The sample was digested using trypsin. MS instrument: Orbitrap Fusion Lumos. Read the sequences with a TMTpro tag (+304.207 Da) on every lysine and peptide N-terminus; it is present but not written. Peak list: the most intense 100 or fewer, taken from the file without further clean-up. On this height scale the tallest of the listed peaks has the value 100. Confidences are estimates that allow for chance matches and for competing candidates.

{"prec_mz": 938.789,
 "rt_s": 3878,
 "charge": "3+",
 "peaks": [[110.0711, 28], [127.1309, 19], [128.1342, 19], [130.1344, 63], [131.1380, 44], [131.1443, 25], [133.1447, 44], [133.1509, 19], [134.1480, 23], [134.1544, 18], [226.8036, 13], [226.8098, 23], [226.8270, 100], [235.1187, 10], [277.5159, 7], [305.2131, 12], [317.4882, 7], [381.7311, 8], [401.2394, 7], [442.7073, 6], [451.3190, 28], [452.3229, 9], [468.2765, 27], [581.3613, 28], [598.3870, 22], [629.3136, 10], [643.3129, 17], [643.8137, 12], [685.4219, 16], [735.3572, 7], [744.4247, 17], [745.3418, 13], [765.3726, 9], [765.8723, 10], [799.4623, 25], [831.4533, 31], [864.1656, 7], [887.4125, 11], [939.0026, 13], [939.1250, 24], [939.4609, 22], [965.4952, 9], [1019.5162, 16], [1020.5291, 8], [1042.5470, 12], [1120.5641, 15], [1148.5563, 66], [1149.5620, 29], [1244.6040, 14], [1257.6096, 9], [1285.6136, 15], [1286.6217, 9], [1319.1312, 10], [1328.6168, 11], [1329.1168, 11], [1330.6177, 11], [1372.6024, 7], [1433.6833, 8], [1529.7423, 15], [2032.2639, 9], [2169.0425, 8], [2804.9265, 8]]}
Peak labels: {"110.0711": "immonium H", "127.1309": "tag reporter", "128.1342": "tag reporter", "130.1344": "tag reporter", "131.1380": "tag reporter", "131.1443": "tag reporter", "133.1447": "tag reporter", "133.1509": "tag reporter", "134.1480": "tag reporter", "134.1544": "tag reporter", "235.1187": "int. HP", "305.2131": "whole tag", "451.3190": "y1", "452.3229": "y1 iso1", "468.2765": "b1", "581.3613": "b2", "598.3870": "y2", "643.3129": "b8^2+", "643.8137": "b8^2+ iso1", "685.4219": "y3", "735.3572": "b10^2+", "744.4247": "b3", "745.3418": "y17^3+", "765.3726": "y11^2+", "765.8723": "y11^2+ iso1", "799.4623": "y4", "831.4533": "b4", "1019.5162": "b6", "1042.5470": "y6", "1120.5641": "a7", "1148.5563": "b7", "1149.5620": "b7 iso1", "1244.6040": "y8", "1285.6136": "b8", "1286.6217": "b8 iso1", "1328.6168": "y9-NH3", "1529.7423": "y11"}
Assignment: YLYSMGEHPSTSDQDNSFK
P(correct): 0.99
Modifications: only the fixed ones | Cleavages seen: 14 of 18 | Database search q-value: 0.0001 | Observed mass: 2813.345 Da | Order taken from the database: M5-G6, P9-S10, S12-D13, Q14-D15